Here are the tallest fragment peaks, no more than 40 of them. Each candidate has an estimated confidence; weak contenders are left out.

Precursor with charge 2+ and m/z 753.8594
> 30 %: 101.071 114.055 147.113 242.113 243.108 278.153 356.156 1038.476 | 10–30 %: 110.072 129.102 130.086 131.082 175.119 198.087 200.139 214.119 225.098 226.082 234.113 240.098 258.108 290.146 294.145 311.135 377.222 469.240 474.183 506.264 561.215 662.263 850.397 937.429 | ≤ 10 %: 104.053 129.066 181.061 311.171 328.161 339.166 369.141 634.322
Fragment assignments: y1 +K at 147.113 | y2 +M at 278.153 | y3 +V at 377.222 | y4 +E at 506.264 | y5 +Q at 634.322 | y7 +SE at 850.397 | y8 +S at 937.429 | y9 +T at 1038.476 | b1 +[+42.0106]-A at 114.055 | b2 +Q at 242.113 | b3 +N at 356.156 | b4 +L at 469.240 | y1-H2O at 129.102 | y1-NH3 at 130.086 | a2 at 214.119 | a3 at 328.161 | internal-EQ-H2O at 240.098 | internal-QN at 243.108 | internal-EQ at 258.108 | internal-SEQE at 474.183 | Q immonium at 101.071 | M immonium at 104.053
Top hit: [+42.0106]-AQNLTSSEQEVMK (0.99)
Modifications: acetylation on the N-terminus
Intensity explained: 74%
Backbone bonds with an ion: 11 of 12
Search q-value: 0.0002
Protein: S100 calcium binding protein A7 like 2 (S100a7l2, D3Z9U8)
Location: 2-14
Taxon: Rattus norvegicus
Observed mass: 1505.704 Da
Stretches of unproven order: S7-E8

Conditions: Derived from Rattus norvegicus. The sample: method: nanoLC-MS/MS, data-dependent acquisition, label-free. Proteolysis was carried out with trypsin.